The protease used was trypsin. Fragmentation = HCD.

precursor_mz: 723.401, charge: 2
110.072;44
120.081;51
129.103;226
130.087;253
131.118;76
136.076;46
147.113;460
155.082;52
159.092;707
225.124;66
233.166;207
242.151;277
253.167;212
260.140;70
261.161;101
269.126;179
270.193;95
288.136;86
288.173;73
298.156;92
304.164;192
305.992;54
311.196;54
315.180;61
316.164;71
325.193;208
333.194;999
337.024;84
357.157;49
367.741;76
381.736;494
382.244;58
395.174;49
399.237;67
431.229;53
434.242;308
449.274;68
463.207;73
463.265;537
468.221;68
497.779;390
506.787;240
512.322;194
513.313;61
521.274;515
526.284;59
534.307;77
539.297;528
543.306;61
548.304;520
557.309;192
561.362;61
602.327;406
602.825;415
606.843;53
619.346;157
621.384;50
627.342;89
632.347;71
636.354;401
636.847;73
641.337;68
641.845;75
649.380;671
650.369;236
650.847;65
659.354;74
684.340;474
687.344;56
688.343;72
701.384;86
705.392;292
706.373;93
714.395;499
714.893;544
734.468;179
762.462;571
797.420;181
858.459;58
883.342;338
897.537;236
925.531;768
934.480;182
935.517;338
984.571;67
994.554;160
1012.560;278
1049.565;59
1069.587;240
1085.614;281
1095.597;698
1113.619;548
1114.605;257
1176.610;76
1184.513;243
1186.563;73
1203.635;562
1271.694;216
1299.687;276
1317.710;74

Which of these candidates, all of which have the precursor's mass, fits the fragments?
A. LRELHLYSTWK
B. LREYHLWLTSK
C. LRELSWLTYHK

Pick A, LRELHLYSTWK. b and y ions that find a matching peak: 22 for A, 5 for B and 7 for C.

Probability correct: 99%
Ions assigned: 147.113 (y1) | 333.194 (y2) | 434.242 (y3) | 521.274 (y4) | 684.340 (y5) | 797.420 (y6) | 934.480 (y7) | 1176.610 (y9) | 270.193 (b2) | 399.237 (b3) | 512.322 (b4) | 649.380 (b5) | 325.193 (b5(2+)) | 762.462 (b6) | 381.736 (b6(2+)) | 925.531 (b7) | 463.265 (b7(2+)) | 1012.560 (b8) | 506.787 (b8(2+)) | 1113.619 (b9) | 557.309 (b9(2+)) | 1299.687 (b10) | 129.103 (y1-H2O) | 130.087 (y1-NH3) | 315.180 (y2-H2O) | 316.164 (y2-NH3) | 253.167 (b2-NH3) | 632.347 (b5-NH3) | 994.554 (b8-H2O) | 497.779 (b8-H2O(2+)) | 1095.597 (b9-H2O) | 548.304 (b9-H2O(2+)) | 641.337 (b10-H2O(2+)) | 621.384 (a5) | 734.468 (a6) | 897.537 (a7) | 984.571 (a8) | 1085.614 (a9) | 1271.694 (a10) | 714.395 (p-H2O(2+)) | 714.893 (p-NH3(2+)) | 260.140 (TW-CO internal) | 288.136 (TW internal) | 110.072 (imm. H) | 136.076 (imm. Y) | 159.092 (imm. W)